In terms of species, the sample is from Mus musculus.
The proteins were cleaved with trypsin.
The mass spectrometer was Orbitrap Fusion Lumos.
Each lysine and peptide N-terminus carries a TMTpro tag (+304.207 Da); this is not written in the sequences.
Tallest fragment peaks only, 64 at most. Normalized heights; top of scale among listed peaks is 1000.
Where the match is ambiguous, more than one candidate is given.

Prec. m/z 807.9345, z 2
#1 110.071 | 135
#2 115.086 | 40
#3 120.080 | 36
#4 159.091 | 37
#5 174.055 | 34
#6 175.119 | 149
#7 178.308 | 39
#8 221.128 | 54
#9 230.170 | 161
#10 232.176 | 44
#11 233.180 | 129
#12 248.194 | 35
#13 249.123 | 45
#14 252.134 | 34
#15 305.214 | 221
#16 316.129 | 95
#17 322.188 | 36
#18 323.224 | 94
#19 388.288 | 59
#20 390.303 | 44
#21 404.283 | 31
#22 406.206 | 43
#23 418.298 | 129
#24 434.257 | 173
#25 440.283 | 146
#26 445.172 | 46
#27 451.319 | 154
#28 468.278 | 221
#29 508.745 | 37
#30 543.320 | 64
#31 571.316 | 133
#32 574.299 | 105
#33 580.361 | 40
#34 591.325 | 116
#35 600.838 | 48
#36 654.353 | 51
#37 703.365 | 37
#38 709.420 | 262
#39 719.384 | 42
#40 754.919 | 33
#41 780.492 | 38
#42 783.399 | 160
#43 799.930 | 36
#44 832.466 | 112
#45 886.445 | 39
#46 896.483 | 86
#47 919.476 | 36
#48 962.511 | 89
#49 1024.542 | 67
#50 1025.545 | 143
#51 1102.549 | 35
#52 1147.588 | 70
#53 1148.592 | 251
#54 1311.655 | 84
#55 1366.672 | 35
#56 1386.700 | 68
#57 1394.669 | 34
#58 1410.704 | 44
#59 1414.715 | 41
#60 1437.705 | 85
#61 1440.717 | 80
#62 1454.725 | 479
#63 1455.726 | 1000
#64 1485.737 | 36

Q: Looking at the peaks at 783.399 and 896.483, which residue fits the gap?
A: The gap comes to 113.084. The residue that fits is leucine or isoleucine (L/I), residue mass 113.084.

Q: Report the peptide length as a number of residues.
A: 10 residues.

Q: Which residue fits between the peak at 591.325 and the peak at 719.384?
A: Spacing 128.059 -> glutamine (Q), residue mass 128.059.

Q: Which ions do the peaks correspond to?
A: 175.119 y1; 322.188 y2; 591.325 y5; 719.384 y6; 832.466 y7; 1147.588 y9; 574.299 y9 2+; 468.278 b1; 654.353 b2; 783.399 b3; 896.483 b4; 1024.542 b5; 406.206 y3-NH3; 440.283 a1; 120.080 F immonium; 159.091 W immonium; 305.214 intact tag

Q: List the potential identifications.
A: YWEIQPATFR
Confidence in the match: 0.99
Next best: none close

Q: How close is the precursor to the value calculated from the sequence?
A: The deviation from the calculated m/z of 807.9336 is +1.1 ppm.

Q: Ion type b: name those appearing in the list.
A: b1, b2, b3, b4 and b5.